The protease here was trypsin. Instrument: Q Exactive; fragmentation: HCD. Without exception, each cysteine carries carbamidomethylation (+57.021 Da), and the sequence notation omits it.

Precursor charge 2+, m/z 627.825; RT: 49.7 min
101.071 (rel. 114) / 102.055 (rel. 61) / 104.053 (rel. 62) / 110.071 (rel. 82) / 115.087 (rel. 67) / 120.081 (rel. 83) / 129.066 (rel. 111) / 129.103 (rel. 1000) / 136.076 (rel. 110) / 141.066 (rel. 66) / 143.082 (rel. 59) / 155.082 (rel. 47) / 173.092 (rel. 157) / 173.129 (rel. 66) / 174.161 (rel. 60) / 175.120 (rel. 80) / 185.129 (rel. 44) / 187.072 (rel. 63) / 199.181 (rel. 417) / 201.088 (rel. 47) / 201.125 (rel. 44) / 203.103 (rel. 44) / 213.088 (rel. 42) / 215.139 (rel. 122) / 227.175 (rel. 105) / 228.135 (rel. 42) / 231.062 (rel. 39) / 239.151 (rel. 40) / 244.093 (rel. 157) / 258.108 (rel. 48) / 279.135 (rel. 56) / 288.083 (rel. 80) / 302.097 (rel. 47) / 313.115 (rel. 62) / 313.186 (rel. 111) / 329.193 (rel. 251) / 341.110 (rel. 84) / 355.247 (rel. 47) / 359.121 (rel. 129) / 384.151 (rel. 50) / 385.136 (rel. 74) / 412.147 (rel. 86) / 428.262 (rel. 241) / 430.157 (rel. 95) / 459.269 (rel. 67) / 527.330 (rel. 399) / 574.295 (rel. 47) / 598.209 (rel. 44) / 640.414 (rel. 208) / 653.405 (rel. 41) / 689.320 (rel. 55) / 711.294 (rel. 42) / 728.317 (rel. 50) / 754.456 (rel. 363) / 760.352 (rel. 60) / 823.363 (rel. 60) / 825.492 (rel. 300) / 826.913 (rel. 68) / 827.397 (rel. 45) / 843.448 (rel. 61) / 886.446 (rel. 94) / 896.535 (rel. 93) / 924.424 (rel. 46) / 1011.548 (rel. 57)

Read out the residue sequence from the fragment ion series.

A precursor at m/z 627.825 with charge 2+ means a neutral mass of 1253.635 Da.

y series | from C-terminus | start H2O + H+ (19.018):
y2 173.092: +154.074 = a gap (could be G + P, in either order)
y3 329.193: +156.101 = R
y4 428.262: +99.069 = V
y5 527.330: +99.068 = V
y6 640.414: +113.084 = L/I
y7 754.456: +114.042 = N
y8 825.492: +71.036 = A
y9 896.535: +71.043 = A
Step from the final y ion to the whole peptide (MH+): 358.11 = a stretch of undetermined residues

Reading from the N-terminal end, the b series starts at a proton (1.007):
b 129.066: +128.059 = a gap (could be Q, or A + G, in either order)
b 244.093: +115.027 = D
b 359.121: +115.028 = D
b 430.157: +71.036 = A
b 728.317: +298.160 = a stretch of undetermined residues
b 827.397: +99.080 = V

Reading, N- to C-terminus: {128.059}DDAANLVVR{154.074} (unresolved stretches are given as masses). L stands for leucine or isoleucine, which have the same mass.

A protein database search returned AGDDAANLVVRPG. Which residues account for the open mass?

The gap of 128.059 is AG, calculated 128.059.
The gap of 154.074 is PG, calculated 154.074.
Calculated mass 1253.636 Da; observed 1253.635 Da.

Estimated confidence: 0.99
Interpreted peaks:
- a2, 101.07
- int(AA-CO), 115.09
- b2, 129.07
- int(AA), 143.08
- y2-H2O, 155.08
- y2, 173.09
- int(DA), 187.07
- int(NL), 228.14
- int(DD), 231.06
- b3, 244.09
- int(DAA), 258.11
- int(GDD), 288.08
- int(DDA), 302.10
- y3, 329.19
- b4-H2O, 341.11
- int(VVR), 355.25
- b4, 359.12
- b5-H2O, 412.15
- y4, 428.26
- b5, 430.16
- y5, 527.33
- b7-NH3, 598.21
- y6, 640.41
- b8-NH3, 711.29
- b8, 728.32
- y7, 754.46
- y8, 825.49
- b9, 827.40
- y9, 896.54